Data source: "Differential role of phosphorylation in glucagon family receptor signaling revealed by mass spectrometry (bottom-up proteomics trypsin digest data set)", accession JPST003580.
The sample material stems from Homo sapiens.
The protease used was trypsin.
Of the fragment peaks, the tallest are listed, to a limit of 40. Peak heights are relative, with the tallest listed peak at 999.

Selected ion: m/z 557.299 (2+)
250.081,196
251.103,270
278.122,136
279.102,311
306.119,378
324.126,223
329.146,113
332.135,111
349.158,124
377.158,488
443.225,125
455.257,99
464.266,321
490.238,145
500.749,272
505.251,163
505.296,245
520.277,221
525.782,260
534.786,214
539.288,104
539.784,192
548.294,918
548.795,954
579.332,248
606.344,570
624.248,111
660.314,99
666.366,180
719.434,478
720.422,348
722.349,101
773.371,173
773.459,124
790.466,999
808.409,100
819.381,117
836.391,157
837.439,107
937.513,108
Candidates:
* [Carbamidomethyl]-EHALTSGTIK, likely
* E[Carbamidomethyl]HALTSGTIK, long shot
* EH[Carbamidomethyl]ALTSGTIK, long shot
Same sequence; the site is what is uncertain.
From protein: Elongin-C (ELOC, Q15369)
Position in protein: 34-43
Peaks accounted for for the first candidate: 505.296 y5 | 606.344 y6 | 719.434 y7 | 790.466 y8 | 464.266 y9++ | 324.126 b2 | 455.257 y9-H2O++ | 306.119 b2-H2O | 377.158 b3-H2O | 490.238 b4-H2O | 836.391 b8-H2O | 548.294 p-H2O++ | 548.795 p-H2O++ M+1